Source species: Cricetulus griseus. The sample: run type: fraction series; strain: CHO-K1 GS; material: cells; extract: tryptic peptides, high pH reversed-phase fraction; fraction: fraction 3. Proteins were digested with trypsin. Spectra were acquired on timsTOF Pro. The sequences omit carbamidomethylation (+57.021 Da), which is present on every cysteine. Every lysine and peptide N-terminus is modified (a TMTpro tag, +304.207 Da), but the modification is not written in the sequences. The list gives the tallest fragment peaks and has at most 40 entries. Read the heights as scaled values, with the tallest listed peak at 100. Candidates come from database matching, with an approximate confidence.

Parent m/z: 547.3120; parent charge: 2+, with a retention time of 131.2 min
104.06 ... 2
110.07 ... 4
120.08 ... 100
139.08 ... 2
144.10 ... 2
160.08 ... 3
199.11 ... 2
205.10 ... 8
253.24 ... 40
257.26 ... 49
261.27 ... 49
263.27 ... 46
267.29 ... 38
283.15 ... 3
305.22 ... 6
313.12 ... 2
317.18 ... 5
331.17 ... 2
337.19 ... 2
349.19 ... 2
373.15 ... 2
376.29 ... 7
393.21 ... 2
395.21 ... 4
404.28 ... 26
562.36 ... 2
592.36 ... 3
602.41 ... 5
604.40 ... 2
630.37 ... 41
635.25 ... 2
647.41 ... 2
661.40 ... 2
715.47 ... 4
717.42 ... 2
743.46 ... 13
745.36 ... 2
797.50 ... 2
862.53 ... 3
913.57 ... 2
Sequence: VPELFAN (70%)
Peak assignments: {"Imm-F": 120.08, "b3": 630.37, "b1": 404.28, "b4": 743.46, "a1": 376.29, "cleaved tag": 305.22, "a4": 715.47}